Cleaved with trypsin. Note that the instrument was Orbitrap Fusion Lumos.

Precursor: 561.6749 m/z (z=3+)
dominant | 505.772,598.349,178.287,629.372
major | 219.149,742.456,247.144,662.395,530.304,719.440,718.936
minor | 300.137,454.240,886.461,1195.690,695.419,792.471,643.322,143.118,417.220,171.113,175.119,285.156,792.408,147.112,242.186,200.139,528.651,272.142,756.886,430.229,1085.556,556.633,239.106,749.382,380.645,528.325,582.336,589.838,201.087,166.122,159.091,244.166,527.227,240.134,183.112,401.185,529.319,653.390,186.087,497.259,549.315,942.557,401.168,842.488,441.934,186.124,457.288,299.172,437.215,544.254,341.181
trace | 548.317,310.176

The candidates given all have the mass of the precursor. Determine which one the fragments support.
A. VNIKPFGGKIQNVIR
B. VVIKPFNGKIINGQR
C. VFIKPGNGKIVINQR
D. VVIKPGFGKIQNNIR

It's C: VFIKPGNGKIVINQR. Ion types: b and y; matched: 4 for A, 2 for B, 11 for C and 3 for D.

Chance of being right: 0.99
Assignments:
mz,ion
175.119,y1
186.124,int GK
219.149,a2
242.186,int IK
247.144,b2
417.220,y3
441.934,y12 3+
454.240,int PGNGK
528.651,y14 3+
530.304,y4
589.838,y11-NH3 2+
598.349,y11 2+
629.372,y5
662.395,y12 2+
718.936,y13 2+
719.440,y13 2+ iso1
742.456,y6
792.471,y14 2+
1195.690,y11